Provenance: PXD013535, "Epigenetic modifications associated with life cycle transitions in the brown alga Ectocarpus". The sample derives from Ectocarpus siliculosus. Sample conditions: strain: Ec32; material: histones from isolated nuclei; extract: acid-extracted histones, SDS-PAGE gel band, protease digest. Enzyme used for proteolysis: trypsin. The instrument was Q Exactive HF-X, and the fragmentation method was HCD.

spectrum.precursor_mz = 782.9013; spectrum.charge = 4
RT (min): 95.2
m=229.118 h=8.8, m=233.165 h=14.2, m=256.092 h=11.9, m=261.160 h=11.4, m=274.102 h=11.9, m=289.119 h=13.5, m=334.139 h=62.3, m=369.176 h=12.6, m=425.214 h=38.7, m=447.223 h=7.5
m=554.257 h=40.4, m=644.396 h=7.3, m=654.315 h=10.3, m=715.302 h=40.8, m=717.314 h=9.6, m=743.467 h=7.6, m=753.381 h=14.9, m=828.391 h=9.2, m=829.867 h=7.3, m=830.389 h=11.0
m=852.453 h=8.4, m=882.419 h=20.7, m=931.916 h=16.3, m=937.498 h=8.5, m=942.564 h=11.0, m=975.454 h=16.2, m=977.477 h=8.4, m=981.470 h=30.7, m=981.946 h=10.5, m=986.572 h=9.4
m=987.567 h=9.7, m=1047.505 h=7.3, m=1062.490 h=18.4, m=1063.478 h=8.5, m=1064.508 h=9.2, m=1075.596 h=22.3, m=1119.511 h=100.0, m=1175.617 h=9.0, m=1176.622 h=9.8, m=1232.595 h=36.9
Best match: VPQEEAVVAFDDAVVNQELPTLVYFHAK (low)
Observed mass: 3127.576 Da
Peak annotations: 654.315: b(6), 753.381: b(7), 852.453: b(8), 1075.596: y(9)